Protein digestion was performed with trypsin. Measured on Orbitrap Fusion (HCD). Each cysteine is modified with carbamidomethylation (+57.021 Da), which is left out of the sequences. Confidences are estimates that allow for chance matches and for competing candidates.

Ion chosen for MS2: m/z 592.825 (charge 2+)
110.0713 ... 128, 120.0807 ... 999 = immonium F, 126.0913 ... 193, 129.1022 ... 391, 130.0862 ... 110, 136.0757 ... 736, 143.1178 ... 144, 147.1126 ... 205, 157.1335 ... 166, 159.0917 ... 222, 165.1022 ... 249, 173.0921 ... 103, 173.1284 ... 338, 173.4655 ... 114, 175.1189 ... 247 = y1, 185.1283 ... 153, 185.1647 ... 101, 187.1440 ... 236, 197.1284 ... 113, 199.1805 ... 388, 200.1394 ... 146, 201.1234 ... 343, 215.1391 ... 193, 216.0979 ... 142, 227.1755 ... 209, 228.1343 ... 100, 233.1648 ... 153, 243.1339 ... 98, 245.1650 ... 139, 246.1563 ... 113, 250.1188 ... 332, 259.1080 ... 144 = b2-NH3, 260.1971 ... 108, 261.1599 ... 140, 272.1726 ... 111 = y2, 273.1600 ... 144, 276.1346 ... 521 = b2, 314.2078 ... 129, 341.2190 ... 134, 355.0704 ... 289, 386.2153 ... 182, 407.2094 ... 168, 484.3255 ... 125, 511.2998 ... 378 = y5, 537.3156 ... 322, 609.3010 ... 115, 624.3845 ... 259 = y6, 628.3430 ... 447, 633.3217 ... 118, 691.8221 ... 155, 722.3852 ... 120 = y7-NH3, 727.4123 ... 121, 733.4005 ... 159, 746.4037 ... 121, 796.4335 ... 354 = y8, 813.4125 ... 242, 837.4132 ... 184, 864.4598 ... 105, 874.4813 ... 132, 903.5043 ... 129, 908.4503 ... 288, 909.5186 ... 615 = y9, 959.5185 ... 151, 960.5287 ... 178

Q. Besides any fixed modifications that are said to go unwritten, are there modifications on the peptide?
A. No, nothing to report.

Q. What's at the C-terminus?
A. Arginine, R.

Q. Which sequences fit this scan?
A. FQLGDIPAAPR, probability 99%

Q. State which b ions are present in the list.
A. b2.

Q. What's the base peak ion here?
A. The signal at m/z 120.0807 corresponds to immonium F, namely the immonium ion of phenylalanine.

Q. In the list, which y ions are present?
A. y1, y2, y5, y6, y8 and y9.

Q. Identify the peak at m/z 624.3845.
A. m/z 624.3845 represents y6, namely the last 6 residues (IPAAPR), charge 1+.